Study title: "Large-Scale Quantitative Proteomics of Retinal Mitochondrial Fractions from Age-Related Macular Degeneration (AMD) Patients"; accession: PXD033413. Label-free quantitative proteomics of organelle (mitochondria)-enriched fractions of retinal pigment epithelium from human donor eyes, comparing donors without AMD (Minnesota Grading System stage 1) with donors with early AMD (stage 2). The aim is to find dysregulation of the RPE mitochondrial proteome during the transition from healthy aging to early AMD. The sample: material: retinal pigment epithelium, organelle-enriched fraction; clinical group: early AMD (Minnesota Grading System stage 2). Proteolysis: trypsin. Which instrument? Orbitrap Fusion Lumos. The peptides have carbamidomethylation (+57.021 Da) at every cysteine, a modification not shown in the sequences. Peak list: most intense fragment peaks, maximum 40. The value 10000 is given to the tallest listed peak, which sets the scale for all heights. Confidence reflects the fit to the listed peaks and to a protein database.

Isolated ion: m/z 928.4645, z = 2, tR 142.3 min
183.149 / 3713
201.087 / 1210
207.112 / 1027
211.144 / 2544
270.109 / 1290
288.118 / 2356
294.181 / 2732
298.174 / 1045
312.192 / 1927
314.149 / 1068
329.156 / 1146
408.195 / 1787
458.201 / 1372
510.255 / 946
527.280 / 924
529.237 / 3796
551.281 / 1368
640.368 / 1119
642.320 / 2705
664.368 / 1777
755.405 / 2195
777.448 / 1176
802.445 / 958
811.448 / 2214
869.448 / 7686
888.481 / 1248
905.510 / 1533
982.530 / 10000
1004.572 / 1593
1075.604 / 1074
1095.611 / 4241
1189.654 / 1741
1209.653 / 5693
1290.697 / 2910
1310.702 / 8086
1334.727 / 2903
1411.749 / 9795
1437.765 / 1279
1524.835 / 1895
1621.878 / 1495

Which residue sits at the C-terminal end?
K, lysine.

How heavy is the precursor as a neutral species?
1854.914 Da, calculated as (m/z − 1.00728) × 2.

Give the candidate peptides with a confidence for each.
- AESMFTNAVQILEQFK, probability 0.99

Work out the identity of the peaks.
201.087 b2, 270.109 b3-H2O, 288.118 b3, 294.181 y2, 551.281 y4, 664.368 y5, 777.448 y6, 888.481 y7-NH3, 905.510 y7, 1004.572 y8, 1075.604 y9, 1189.654 y10, 1290.697 y11, 1437.765 y12

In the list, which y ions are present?
y2, y4, y5, y6, y7, y8, y9, y10, y11 and y12.

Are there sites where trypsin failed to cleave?
Count: 0.

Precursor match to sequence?
Calculation gives m/z 928.4666, hence an error of -2.2 ppm.

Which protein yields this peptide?
GPI ethanolamine phosphate transferase 1 (PIGN, O95427), residues 357 to 372.